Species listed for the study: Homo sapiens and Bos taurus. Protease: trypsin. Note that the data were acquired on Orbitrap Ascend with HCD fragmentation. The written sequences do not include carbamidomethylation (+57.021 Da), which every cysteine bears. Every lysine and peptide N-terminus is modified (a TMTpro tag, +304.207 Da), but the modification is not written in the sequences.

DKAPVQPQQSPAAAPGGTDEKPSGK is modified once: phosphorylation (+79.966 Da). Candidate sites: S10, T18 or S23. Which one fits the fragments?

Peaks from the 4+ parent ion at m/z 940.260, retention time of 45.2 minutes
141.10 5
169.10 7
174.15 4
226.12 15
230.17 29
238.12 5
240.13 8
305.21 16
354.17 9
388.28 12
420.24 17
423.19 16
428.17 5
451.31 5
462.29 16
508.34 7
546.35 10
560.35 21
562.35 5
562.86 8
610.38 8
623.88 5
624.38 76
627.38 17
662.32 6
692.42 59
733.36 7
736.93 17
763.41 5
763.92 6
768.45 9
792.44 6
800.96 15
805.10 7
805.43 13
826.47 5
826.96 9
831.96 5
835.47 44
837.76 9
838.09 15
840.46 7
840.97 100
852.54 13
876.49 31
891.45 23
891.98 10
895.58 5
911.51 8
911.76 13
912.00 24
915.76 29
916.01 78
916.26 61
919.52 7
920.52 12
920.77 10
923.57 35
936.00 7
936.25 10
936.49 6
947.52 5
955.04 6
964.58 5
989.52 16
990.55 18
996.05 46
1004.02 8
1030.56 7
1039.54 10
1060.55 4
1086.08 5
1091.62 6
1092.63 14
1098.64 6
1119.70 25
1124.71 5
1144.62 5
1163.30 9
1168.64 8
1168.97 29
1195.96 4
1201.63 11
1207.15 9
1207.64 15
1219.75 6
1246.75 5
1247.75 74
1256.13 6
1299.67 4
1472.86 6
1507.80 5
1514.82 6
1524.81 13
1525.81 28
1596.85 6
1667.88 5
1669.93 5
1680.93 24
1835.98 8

Site assignment: S10 (DKAPVQPQQS(ph)PAAAPGGTDEKPSGK). Localization to S10 is in line with y11(2+) at 840.97, y12(2+) at 876.49 and y15(2+) at 996.05; localization to T18 is not. Agreement with y4 at 692.42, y11(2+) at 840.97 and y15(2+) at 996.05 is found for S10 but not for S23.

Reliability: 99%
What each peak is:
- y1, 451.31
- y2, 508.34
- y4, 692.42
- y5, 1124.71
- y5(2+), 562.86
- y6(2+), 627.38
- y10(2+), 792.44
- y11, 1680.93
- y11(2+), 840.97
- y12(2+), 876.49
- y13(2+), 912.00
- y14(2+), 947.52
- y15(2+), 996.05
- y19(2+), 1256.13
- y19(3+), 837.76
- b1, 420.24
- b2, 852.54
- b3, 923.57
- b3(2+), 462.29
- b5, 1119.70
- b5(2+), 560.35
- b6, 1247.75
- b6(2+), 624.38
- b8, 1472.86
- b8(2+), 736.93
- b9(2+), 800.96
- b13(2+), 1004.02
- b14(2+), 1039.54
- y11-18(2+), 831.96
- y16-98(2+), 1030.56
- y19-98(2+), 1207.15
- b10-98, 1669.93
- b10-98(2+), 835.47
- b12-98(2+), 919.52
- b13-98(2+), 955.04
- b14-98(2+), 990.55
- a3, 895.58
- a6, 1219.75
- p-98(4+), 915.76
- p-17(4+), 936.00
- internal-AP-28, 141.10
- internal-AP, 169.10
- internal-QP, 226.12
- internal-PAA, 240.13
- internal-QPQ, 354.17
- internal-PGGTD, 428.17
- internal-EK, 562.35
- cleaved tag, 305.21
- y19(3+) iso1, 838.09
- p-98(4+) iso1, 916.01
- p-98(4+) iso2, 916.26
- p-17(4+) iso1, 936.25
- y19-98(2+) iso1, 1207.64